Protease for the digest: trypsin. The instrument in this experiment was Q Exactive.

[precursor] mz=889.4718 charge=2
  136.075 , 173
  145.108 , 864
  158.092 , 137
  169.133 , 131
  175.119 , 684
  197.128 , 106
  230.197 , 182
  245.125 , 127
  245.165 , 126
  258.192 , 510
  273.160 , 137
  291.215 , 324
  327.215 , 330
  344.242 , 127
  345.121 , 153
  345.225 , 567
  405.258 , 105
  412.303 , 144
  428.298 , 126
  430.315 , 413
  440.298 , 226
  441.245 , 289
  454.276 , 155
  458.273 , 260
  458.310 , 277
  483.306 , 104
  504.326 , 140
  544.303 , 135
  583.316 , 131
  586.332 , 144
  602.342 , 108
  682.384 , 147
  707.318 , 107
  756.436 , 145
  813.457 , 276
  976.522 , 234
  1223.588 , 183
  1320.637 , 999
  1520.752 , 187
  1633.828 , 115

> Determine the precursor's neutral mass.
The m/z less the proton mass (1.00728), all multiplied by 2, is 1776.929 Da.

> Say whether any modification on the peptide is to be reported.
Yes. Modification(s): an iTRAQ 4-plex tag on the N-terminus and carbamidomethylation on C6.

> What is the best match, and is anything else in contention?
#1 [iTRAQ4plex]-ISLPSC[Carbamidomethyl]YGGIGAPVSR [secure, 99%]

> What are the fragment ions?
136.075 [imm. Y], 145.108 [intact tag], 158.092 [y1-NH3], 169.133 [internal PV-CO], 175.119 [y1], 197.128 [internal PV], 230.197 [a1], 245.125 [y2-NH3], 258.192 [b1], 327.215 [b2-H2O], 345.121 [internal PSC[Carbamidomethyl]], 345.225 [b2], 430.315 [a3], 440.298 [b3-H2O], 441.245 [y4-NH3], 458.273 [y4], 458.310 [b3], 586.332 [y6], 682.384 [y7-NH3], 756.436 [y8], 813.457 [y9], 976.522 [y10], 1223.588 [y12], 1320.637 [y13], 1520.752 [y15]